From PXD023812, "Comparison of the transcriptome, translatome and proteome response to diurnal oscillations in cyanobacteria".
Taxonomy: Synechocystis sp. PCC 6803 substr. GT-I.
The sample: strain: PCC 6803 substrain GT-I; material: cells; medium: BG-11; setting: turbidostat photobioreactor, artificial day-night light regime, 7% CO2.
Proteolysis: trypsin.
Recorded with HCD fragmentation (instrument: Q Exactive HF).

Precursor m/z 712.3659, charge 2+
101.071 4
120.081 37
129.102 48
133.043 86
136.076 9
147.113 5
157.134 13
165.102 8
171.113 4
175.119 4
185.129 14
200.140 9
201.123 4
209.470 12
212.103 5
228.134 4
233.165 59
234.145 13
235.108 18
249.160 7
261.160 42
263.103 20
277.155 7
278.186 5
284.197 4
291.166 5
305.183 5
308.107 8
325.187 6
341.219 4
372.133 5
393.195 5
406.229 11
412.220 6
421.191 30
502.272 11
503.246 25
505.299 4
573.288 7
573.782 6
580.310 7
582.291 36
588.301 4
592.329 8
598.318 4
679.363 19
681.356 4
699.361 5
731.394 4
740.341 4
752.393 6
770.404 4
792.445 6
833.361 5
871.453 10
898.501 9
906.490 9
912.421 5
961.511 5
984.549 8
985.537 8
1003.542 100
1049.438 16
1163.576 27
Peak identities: 120.081 [immonium F], 133.043 [immonium C(cam)], 200.140 [int. AK], 201.123 [int. LS], 212.103 [int. PN], 228.134 [int. NL], 233.165 [a2], 234.145 [y2], 261.160 [b2], 305.183 [y3], 308.107 [int. FC[Carbamidomethyl]], 325.187 [int. PNL], 372.133 [int. C[Carbamidomethyl]PN], 393.195 [a3], 406.229 [y4], 412.220 [int. PNLS], 421.191 [b3], 502.272 [y10++], 505.299 [y5], 573.288 [y11-H2O++], 573.782 [y11-NH3++], 582.291 [y11++], 592.329 [y6], 598.318 [int. PNLSSV], 679.363 [y7], 792.445 [y8], 906.490 [y9], 985.537 [y10-H2O], 1003.542 [y10], 1163.576 [y11]
Peptide call: LFC[Carbamidomethyl]PNLSSVTAKS, very strong
Modifications: carbamidomethylation on C3
Chemical formula: C62H102N16O20S
Monoisotopic mass: 1422.7177 Da
Intensity explained: 65%
Bond coverage: 10 of 12
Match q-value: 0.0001
Protein: Protein translocase subunit SecD (secD, Q55610)
Position in protein: 460-472
Neutral mass: 1422.717 Da
Stretches of unproven order: L1-F2, K12-S13